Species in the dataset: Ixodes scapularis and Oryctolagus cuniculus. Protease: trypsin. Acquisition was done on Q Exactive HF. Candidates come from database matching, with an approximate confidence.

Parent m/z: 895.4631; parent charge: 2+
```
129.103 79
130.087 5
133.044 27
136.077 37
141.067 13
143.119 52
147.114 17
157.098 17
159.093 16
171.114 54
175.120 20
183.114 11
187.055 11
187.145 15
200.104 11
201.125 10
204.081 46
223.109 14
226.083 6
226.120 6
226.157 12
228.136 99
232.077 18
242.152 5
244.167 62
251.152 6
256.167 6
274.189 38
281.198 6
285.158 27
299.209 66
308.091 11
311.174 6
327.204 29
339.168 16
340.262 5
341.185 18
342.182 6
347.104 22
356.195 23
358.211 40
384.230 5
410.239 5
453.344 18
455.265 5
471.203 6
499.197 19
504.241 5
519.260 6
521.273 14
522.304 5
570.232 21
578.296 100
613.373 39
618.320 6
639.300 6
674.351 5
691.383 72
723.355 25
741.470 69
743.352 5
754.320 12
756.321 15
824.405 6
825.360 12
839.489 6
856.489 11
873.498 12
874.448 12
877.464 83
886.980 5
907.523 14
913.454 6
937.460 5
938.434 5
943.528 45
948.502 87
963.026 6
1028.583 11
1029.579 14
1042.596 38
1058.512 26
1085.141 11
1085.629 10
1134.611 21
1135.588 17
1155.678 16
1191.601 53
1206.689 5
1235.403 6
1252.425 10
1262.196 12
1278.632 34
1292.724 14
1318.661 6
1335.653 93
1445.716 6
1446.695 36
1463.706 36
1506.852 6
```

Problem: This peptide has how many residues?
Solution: Length: 17 residues.

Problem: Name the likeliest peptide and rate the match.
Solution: AVGVQGSGWAWLGYNPK
Est. probability: 99%

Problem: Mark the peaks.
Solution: 129.103 = y1-18; 130.087 = y1-17; 136.077 = Y immonium; 143.119 = a2; 147.114 = y1; 157.098 = VG internal; 159.093 = W immonium; 171.114 = b2; 226.157 = y2-18; 228.136 = b3; 244.167 = y2; 256.167 = VGV internal; 285.158 = GVQ internal; 299.209 = a4; 327.204 = b4; 341.185 = y3-17; 342.182 = GVQG internal; 358.211 = y3; 384.230 = VGVQ internal; 455.265 = b5; 521.273 = y4; 578.296 = y5; 674.351 = y6-17; 691.383 = y6; 723.355 = y13-18^2; 824.405 = b9-18; 877.464 = y7; 913.454 = b10; 948.502 = y8; 1191.601 = y10; 1278.632 = y11; 1335.653 = y12; 1445.716 = y13-18; 1446.695 = y13-17; 1463.706 = y13

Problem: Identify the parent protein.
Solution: Superoxide dismutase (IscW_ISCW016585, B7P328, Ixodes scapularis), residues 140 to 156; number of other genes with the same peptide: 1.

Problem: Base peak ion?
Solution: m/z 578.296: y5, the last 5 residues (GYNPK), charge 1+.